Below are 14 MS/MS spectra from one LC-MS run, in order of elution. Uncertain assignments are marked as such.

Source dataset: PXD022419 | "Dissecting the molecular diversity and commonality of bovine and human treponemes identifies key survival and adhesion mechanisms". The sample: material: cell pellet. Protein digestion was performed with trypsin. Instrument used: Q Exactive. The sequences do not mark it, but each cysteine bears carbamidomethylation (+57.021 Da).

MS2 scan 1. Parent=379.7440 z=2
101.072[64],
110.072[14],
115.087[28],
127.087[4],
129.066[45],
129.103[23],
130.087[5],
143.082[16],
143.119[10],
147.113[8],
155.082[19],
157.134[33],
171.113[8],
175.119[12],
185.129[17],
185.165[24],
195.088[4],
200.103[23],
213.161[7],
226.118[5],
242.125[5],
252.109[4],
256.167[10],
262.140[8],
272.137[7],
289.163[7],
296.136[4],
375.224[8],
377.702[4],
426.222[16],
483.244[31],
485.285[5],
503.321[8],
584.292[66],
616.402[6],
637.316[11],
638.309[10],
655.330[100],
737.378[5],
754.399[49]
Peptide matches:
1. AALKLDK (highly likely)
Matched intensity: 16%
Ion assignments:
y1+	147.113
y2+	262.140
y3+	375.224
y4+	503.321
y5+	616.402
b2+	143.082
b3+	256.167
y1-H2O+	129.103
y1-NH3+	130.087
a2+	115.087
Further peaks fit a co-eluting peptide: GAAAIVATGHNR/3 at m/z 379.88, with b2+ 129.066, y1+ 175.119, b3+ 200.103, y2+ 289.163, y3+ 426.222, y4+ 483.244, y5+ 584.292, y6+ 655.330, y7+ 754.399

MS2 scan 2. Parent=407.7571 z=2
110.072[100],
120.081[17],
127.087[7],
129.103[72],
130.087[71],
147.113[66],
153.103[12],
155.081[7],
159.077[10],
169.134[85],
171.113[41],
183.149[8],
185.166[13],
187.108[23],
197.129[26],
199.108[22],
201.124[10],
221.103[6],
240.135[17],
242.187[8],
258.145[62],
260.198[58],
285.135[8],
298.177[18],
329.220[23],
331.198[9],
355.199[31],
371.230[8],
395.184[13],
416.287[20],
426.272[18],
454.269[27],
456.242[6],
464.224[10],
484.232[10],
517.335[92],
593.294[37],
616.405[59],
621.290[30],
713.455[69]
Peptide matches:
1. TPVTGVIK (almost certain)
Matched intensity: 72%
Ion assignments:
y1+	147.113
y2+	260.198
y4+	416.287
y5+	517.335
y6+	616.405
y7+	713.455
b2+	199.108
b3+	298.177
b5+	456.242
y1-H2O+	129.103
y1-NH3+	130.087
y2-H2O+	242.187
a2+	171.113
int. TG	159.077
int. PV-CO	169.134
int. PV	197.129
int. VT	201.124
int. VTG-H2O	240.135
int. VTG	258.145
int. PVTG	355.199
int. TGVI	371.230
int. PVTGV	454.269

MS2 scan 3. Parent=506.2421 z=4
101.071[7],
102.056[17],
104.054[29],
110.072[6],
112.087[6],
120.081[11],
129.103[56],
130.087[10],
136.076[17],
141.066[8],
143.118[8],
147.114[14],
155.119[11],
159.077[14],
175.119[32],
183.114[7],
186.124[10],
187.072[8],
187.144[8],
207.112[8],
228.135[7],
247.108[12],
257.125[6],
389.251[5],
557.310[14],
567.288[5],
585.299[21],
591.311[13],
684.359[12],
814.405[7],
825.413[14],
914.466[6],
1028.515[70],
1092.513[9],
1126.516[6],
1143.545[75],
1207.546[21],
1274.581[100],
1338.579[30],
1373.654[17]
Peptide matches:
1. GKDGVGAVMDNM[+15.9949]ELERER (highly likely)
Matched intensity: 64%
Ion assignments:
y1+	175.119
y8+	1092.513
y9+	1207.546
y10+	1338.579
b2+	186.124
b7+	585.299
y6-NH3+	814.405
y7-CH4SO+	914.466
y8-CH4SO+	1028.515
y9-CH4SO+	1143.545
y10-CH4SO+	1274.581
y11-CH4SO+	1373.654
b7-H2O+	567.288
a7+	557.310
int. VGA	228.135
imm. E	102.056
imm. M	104.054
imm. R-NH3	112.087

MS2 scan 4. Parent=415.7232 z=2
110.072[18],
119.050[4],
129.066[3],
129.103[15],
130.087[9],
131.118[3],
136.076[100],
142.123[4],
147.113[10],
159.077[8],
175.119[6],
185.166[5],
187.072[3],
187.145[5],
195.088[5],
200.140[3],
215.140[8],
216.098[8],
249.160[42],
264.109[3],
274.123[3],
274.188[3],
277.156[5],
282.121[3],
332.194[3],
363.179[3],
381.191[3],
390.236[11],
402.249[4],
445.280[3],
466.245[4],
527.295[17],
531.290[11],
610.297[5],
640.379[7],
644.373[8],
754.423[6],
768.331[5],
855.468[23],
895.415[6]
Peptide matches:
1. DALENIR (highly likely)
Matched intensity: 10%
Ion assignments:
y1+	175.119
y3+	402.249
y4+	531.290
y5+	644.373
b2+	187.072
a2+	159.077
Further peaks fit a co-eluting peptide: LYITNIHGSVK/3 at m/z 415.57, with y1+ 147.113, b2+ 277.156, y4+ 390.236, y5+ 527.295, y6+ 640.379, y7+ 754.423, y8+ 855.468

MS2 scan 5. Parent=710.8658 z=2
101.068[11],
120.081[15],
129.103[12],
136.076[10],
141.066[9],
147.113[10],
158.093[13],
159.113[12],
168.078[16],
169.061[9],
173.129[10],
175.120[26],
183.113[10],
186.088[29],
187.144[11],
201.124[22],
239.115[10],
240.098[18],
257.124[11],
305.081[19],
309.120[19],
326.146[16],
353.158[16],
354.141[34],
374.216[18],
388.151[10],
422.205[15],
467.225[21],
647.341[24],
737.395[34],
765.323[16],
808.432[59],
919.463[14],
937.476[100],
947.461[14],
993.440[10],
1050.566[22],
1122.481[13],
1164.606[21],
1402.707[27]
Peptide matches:
1. QGANIEASYLGAAR (almost certain)
Matched intensity: 61%
Ion assignments:
y1+	175.120
y4+	374.216
y7+	737.395
y8+	808.432
y9+	937.476
y10+	1050.566
y11+	1164.606
b2+	186.088
b3+	257.124
y9-H2O+	919.463
b2-H2O+	168.078
b2-NH3+	169.061
b3-H2O+	239.115
b3-NH3+	240.098
b4-H2O+	353.158
b4-NH3+	354.141
b5-NH3+	467.225
a2+	158.093
imm. Y	136.076

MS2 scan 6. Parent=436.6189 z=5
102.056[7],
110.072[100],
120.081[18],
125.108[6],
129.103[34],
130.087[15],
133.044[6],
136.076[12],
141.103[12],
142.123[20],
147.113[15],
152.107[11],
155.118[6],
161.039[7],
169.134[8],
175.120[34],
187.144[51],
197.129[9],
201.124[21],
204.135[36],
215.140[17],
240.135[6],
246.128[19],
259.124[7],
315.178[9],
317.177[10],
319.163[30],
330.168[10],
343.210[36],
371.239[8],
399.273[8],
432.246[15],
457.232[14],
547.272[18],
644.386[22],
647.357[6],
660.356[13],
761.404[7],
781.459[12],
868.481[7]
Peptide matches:
1. KEEGPITLHYWTHEDPAR (about even)
Ion assignments:
y1+	175.120
y3+	343.210
b8+	868.481
b2-H2O+	240.135
b6-NH3++	319.163
imm. E	102.056
imm. H	110.072
imm. Y	136.076

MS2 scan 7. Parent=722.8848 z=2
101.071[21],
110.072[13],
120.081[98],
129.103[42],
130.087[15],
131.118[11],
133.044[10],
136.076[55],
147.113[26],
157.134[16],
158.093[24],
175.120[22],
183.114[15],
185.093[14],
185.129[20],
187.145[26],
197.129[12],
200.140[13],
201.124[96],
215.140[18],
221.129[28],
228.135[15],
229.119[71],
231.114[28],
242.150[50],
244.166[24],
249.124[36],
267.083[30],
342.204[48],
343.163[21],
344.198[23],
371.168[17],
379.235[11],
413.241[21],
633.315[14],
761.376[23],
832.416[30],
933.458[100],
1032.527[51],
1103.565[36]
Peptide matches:
1. DIIAVTAQCANLR (almost certain)
Matched intensity: 51%
Ion assignments:
y1+	175.120
y5+	633.315
y6+	761.376
y7+	832.416
y8+	933.458
y9+	1032.527
y10+	1103.565
b2+	229.119
b3+	342.204
b4+	413.241
y1-NH3+	158.093
a2+	201.124
int. IA-CO	157.134
int. IA	185.129
int. NL-CO	200.140
int. NL	228.135
imm. Q	101.071
imm. C(cam)	133.044

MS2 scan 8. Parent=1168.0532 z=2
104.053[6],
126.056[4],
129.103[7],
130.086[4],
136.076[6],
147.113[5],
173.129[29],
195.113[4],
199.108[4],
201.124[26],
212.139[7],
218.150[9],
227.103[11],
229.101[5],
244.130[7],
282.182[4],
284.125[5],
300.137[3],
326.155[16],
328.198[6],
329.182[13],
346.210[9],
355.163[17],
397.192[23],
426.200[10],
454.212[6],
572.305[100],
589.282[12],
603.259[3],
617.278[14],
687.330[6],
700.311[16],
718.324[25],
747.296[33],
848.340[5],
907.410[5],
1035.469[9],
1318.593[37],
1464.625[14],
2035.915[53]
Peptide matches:
1. SIVPPMAGYTPGEGAGYDPEQAK (highly likely)
Matched intensity: 78%
Ion assignments:
y1+	147.113
y2+	218.150
y3+	346.210
y5+	572.305
y6+	687.330
y8+	907.410
y10+	1035.469
y13+	1318.593
y20+	2035.915
b2+	201.124
y1-H2O+	129.103
y1-NH3+	130.086
y3-H2O+	328.198
y3-NH3+	329.182
b3-H2O+	282.182
a2+	173.129
int. PP	195.113
int. TP	199.108
int. PE	227.103
int. PM	229.101
int. PGE	284.125
int. PMA	300.137
int. PPM	326.155
int. PEQ	355.163
int. PPMA	397.192
int. PEQA	426.200
int. PPMAG	454.212
int. PPMAGY	617.278
imm. M	104.053
imm. Y	136.076

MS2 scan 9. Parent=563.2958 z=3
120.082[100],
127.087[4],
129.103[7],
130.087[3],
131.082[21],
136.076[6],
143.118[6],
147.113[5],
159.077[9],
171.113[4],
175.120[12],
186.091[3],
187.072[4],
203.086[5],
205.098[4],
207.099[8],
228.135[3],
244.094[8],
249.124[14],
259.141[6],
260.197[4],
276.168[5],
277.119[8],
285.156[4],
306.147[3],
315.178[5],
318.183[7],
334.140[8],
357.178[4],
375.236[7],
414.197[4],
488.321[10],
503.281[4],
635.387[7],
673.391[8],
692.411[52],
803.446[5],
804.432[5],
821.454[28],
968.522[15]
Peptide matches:
1. LNGSGVADVAMGINEIK (highly likely)
Matched intensity: 10%
Ion assignments:
y1+	147.113
y2+	260.197
y4+	503.281
y6+	673.391
y7+	804.432
b2+	228.135
b3+	285.156
y1-H2O+	129.103
y1-NH3+	130.087

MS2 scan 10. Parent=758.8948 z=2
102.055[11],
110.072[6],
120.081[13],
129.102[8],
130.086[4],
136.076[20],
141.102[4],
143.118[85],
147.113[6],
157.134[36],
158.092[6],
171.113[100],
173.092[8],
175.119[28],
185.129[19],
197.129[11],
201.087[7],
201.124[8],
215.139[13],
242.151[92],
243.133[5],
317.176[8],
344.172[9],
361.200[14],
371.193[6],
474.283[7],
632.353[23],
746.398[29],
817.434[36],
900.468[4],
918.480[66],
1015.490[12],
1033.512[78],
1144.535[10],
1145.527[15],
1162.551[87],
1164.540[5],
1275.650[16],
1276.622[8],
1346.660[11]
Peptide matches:
1. GIALEDTANGTLWR (almost certain)
Matched intensity: 86%
Ion assignments:
y1+	175.119
y2+	361.200
y3+	474.283
y5+	632.353
y6+	746.398
y7+	817.434
y8+	918.480
y9+	1033.512
y10+	1162.551
b2+	171.113
b3+	242.151
y1-NH3+	158.092
y2-NH3+	344.172
y8-H2O+	900.468
y9-H2O+	1015.490
y10-H2O+	1144.535
y10-NH3+	1145.527
a2+	143.118
int. IA-CO	157.134
int. TA	173.092
int. IA	185.129
int. TL-H2O	197.129
int. TL	215.139
int. LE	243.133
imm. E	102.055

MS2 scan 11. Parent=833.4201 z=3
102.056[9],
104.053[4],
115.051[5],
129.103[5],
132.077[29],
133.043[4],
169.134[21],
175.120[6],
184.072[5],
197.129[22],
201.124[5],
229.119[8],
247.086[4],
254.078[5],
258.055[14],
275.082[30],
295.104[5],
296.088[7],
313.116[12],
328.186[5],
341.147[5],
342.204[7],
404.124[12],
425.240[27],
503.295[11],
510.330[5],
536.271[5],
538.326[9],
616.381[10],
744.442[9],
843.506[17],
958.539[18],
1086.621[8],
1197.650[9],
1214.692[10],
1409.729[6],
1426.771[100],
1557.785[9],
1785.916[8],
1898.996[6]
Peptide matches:
1. NCEPVIDLMPDQKDVQLGGTLR (almost certain)
Matched intensity: 84%
Ion assignments:
y1+	175.120
y5+	503.295
y6+	616.381
y7+	744.442
y8+	843.506
y9+	958.539
y10+	1086.621
y11+	1214.692
y13+	1426.771
y14+	1557.785
y16+	1785.916
y17+	1898.996
b2+	275.082
b3+	404.124
y11-NH3+	1197.650
y13-NH3+	1409.729
b2-NH3+	258.055
a2+	247.086
int. GG	115.051
int. PV-CO	169.134
int. PV	197.129
int. ID-CO	201.124
int. ID	229.119
int. VID	328.186
int. PDQ	341.147
int. IDL	342.204
int. PVID	425.240
int. PVIDL	538.326
imm. E	102.056
imm. M	104.053
imm. C(cam)	133.043

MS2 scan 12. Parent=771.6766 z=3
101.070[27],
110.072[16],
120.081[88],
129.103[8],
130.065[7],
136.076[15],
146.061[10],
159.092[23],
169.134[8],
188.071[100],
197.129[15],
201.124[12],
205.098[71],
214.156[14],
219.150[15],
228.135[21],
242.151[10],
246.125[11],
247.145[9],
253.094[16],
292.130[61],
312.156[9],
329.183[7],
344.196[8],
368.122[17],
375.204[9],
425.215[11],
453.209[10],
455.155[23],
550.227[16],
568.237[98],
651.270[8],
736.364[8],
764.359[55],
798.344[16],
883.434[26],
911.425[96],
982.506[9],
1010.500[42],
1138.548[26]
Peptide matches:
1. CVGM[+15.9949]DAFNAVFSTTYELDEK (about even)
Ion assignments:
y1-H2O+	129.103
imm. F	120.081
imm. Y	136.076
Further peaks fit a co-eluting peptide: LSDHDPVFVQLSW/2 at m/z 771.89, with b2+ 201.124, y1+ 205.098, y2+ 292.130, b4+ 453.209, b5+ 568.237, b7+ 764.359, b8+ 911.425, b9+ 1010.500, b10+ 1138.548

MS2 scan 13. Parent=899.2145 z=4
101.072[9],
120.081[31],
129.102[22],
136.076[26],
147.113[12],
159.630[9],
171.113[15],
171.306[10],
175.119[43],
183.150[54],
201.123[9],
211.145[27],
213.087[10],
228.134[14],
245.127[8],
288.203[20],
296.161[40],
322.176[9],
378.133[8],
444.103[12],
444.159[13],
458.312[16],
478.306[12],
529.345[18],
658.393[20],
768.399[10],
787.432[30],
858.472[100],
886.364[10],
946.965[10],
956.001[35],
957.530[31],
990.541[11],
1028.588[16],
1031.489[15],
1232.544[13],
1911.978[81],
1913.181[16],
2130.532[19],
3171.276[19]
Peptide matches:
1. INAEVEKMDMAIQPIPPTPLFDDAVAEEAGILR (highly likely)
Matched intensity: 60%
Ion assignments:
y1+	175.119
y2+	288.203
y4+	458.312
y5+	529.345
y6+	658.393
y7+	787.432
y8+	858.472
y9+	957.530
y10+	1028.588
y18++	956.001
b2+	228.134
int. AV	171.113
int. PI-CO	183.150
int. PI	211.145
int. PPT	296.161
int. FDD	378.133
imm. Q	101.072
imm. F	120.081

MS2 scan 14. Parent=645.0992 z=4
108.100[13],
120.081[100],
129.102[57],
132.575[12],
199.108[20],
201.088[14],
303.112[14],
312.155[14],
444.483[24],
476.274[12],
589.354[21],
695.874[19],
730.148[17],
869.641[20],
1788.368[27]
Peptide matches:
1. EAALAFLQFLGSPEVGNMLISELK (about even)
Ion assignments:
y4+	476.274
y5+	589.354
b2+	201.088
y1-H2O+	129.102
int. GNM	303.112
imm. F	120.081